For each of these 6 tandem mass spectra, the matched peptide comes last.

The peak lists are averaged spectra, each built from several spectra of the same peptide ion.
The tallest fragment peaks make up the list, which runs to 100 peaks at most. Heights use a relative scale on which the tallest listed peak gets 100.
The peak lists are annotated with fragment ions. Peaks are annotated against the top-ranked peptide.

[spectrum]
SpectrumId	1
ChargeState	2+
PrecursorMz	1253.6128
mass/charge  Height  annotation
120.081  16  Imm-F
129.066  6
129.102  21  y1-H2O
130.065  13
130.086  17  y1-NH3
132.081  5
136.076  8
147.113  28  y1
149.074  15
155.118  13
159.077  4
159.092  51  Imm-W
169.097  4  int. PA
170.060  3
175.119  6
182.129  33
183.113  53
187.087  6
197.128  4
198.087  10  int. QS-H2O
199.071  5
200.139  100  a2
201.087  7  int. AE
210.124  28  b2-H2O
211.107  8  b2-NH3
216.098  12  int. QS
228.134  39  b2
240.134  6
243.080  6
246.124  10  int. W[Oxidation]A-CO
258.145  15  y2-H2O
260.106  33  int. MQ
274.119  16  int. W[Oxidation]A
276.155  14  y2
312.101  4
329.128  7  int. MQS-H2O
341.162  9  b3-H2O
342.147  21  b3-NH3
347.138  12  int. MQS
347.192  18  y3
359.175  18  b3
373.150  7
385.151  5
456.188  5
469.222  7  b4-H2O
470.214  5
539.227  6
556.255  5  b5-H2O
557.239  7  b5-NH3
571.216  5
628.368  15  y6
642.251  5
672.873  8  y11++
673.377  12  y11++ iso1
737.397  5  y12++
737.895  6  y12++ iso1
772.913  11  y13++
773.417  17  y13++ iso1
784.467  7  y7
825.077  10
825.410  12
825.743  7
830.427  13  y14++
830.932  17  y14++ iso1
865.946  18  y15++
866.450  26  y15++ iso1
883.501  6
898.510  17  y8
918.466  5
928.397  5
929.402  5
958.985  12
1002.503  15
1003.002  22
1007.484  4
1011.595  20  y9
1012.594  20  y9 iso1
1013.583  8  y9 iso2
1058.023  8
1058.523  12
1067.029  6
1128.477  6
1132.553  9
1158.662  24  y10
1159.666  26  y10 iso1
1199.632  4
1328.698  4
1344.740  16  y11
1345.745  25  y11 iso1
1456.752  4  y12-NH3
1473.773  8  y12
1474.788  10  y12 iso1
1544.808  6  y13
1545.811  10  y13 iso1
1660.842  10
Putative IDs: {"QVMQSW[Oxidation]ADAEWFLNRPALAEK": "very high, 99%"}

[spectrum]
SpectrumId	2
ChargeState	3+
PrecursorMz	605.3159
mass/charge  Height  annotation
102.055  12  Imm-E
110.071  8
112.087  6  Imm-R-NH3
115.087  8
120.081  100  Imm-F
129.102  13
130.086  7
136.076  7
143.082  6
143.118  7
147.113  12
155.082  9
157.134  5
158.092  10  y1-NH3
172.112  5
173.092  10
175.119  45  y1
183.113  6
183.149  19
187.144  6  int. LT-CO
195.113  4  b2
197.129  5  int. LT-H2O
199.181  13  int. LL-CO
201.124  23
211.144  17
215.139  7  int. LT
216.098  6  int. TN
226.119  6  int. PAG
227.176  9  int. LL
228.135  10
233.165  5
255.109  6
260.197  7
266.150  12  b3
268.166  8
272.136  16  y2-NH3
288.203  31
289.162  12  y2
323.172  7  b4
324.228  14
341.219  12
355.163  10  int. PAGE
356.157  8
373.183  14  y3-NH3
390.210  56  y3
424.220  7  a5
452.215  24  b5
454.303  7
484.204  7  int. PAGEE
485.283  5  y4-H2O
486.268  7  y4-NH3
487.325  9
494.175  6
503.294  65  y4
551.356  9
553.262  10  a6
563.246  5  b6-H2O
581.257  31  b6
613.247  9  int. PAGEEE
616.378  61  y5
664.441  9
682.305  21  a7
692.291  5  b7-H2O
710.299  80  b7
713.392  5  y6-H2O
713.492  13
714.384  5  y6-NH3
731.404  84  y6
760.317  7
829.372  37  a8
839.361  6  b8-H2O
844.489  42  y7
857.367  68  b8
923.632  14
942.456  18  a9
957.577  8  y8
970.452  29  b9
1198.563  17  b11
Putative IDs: {"PPAGEEEFLLDLLTNR": "very high, 99%"}

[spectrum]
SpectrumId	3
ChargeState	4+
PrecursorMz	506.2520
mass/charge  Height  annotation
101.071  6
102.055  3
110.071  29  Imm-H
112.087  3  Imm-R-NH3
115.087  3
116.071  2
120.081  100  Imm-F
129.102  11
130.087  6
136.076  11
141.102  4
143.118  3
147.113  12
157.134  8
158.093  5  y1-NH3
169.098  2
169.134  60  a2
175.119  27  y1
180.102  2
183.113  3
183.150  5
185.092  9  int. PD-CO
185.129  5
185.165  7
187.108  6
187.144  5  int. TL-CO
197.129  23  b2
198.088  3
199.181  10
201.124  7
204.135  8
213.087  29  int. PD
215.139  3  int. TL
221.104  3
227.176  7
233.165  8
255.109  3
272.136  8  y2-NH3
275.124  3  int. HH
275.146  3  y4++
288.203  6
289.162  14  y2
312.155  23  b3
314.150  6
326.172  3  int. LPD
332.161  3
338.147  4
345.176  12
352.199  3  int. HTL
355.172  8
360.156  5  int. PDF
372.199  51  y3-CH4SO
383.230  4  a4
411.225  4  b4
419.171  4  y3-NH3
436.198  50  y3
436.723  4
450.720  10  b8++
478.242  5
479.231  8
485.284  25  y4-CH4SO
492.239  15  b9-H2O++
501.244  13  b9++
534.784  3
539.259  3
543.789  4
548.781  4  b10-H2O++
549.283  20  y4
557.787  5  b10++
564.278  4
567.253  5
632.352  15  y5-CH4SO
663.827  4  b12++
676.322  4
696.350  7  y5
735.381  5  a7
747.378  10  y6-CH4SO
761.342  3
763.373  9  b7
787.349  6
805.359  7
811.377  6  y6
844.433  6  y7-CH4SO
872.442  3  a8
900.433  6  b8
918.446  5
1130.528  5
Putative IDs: {"PVDVNTHHTLPDFIM[Oxidation]NR": "very high, 99%"}

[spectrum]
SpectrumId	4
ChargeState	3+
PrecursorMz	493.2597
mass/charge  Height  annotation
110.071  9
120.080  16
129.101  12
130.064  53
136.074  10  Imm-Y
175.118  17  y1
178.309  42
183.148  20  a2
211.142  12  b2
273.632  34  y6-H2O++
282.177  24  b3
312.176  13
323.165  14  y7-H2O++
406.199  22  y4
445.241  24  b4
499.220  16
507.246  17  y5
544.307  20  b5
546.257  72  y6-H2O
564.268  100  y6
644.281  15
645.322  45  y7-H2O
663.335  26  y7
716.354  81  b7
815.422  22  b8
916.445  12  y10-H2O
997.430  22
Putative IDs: {"PLAYVGDVVGTGSSR": "very high, 99%"}

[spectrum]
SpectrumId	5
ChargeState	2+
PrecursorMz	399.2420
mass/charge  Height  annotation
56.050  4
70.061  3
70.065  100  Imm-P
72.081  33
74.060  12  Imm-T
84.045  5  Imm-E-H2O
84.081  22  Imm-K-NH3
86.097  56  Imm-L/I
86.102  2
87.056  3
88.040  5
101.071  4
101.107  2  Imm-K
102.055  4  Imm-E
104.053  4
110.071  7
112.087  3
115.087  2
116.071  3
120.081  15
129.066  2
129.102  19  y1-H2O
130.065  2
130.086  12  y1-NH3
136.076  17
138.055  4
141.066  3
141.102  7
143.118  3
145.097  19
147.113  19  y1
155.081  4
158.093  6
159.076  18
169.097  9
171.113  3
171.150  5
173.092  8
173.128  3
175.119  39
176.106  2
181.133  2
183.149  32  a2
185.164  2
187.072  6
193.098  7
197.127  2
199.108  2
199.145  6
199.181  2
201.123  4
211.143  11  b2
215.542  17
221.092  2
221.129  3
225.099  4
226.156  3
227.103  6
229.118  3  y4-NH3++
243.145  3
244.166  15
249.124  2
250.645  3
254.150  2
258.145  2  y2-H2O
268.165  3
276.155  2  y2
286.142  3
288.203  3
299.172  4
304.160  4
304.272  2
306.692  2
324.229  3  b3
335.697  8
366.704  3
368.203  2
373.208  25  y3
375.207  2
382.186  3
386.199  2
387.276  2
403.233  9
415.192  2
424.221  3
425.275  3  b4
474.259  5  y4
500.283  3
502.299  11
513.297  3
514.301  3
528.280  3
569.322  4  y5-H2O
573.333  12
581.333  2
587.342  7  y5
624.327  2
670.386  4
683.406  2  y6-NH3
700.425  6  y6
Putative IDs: {"PLLTPEK": "very high, 99%"}

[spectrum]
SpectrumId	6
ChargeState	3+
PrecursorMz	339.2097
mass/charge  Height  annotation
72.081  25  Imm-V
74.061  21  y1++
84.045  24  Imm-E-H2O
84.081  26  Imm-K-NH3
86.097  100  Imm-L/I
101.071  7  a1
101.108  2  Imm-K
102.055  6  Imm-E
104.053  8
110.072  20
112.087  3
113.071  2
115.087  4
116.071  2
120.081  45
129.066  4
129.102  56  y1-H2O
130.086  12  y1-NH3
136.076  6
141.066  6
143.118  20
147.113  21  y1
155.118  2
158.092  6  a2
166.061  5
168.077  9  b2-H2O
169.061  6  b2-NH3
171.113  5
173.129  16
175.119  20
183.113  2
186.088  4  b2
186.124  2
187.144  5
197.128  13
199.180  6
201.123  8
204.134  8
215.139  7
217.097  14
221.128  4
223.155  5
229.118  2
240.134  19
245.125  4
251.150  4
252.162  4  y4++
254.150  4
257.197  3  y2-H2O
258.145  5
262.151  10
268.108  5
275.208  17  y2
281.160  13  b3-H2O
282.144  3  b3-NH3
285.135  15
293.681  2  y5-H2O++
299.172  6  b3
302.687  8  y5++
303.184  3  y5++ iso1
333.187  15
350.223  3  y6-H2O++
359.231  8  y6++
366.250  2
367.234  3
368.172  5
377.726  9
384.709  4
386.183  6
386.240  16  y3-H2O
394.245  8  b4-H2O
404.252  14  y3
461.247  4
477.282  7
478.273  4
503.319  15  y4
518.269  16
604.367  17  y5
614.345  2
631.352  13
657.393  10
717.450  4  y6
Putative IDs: {"QGLLTVEKK": "very high, 99%"}

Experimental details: The origin of the sample is Escherichia coli. Fragmentation technique: HCD.